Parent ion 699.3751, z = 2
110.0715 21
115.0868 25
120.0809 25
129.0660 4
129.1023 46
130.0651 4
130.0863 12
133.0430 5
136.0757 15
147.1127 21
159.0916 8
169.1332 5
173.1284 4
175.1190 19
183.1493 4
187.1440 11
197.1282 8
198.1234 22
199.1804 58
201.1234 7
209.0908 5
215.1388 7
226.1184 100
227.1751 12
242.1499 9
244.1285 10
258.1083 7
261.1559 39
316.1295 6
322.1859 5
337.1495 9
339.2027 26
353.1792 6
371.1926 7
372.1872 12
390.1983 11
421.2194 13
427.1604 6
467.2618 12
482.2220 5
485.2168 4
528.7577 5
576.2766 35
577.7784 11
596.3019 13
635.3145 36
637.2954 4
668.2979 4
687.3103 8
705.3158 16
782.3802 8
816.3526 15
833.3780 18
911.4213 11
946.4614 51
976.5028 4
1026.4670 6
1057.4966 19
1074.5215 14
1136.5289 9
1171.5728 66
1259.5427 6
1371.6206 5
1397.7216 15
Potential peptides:
1. LLPQLQEWENK: 0.99
Backbone bonds with an ion: 9 of 10
Precursor neutral mass: 1396.736 Da
Residues whose order the peaks leave open: none
Fragment annotation:
int PQ 226.1184
y_9 1171.5728
a_2 199.1804
y_7 946.4614
y_1-18 129.1023
y_2 261.1559
y_4 576.2766
int LPQ 339.2027
int PQ-28 198.1234
y_1 147.1127
y_8-17 1057.4966
y_6 833.3780
y_5 705.3158
y_6-17 816.3526
y_8 1074.5215
int PQLQE 596.3019
int PQLQ 467.2618
b_2 227.1751
y_1-17 130.0863
y_3-18 372.1872
y_3 390.1983
y_9-17^2 577.7784
y_2-17 244.1285
int QL 242.1499
int PQLQEW 782.3802
y_5-18 687.3103
W immonium 159.0916
int LQE 371.1926
int QE 258.1083
int LQE-18 353.1792
int EW 316.1295
y_8-18^2 528.7577

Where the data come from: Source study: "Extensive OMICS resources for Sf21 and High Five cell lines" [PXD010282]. Species in the dataset: Spodoptera frugiperda and Trichoplusia ni. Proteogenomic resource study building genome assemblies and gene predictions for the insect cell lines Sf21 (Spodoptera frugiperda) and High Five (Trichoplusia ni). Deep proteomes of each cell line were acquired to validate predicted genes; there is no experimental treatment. Experimental condition: strain: Sf21; material: cells; extract: tryptic peptides, high pH reversed-phase prefractionated; method: MaxQuant Andromeda peak list, HCD FTMS. Proteolytic enzyme: trypsin. Fragments with a clear isotope pattern were recalculated as singly charged ions.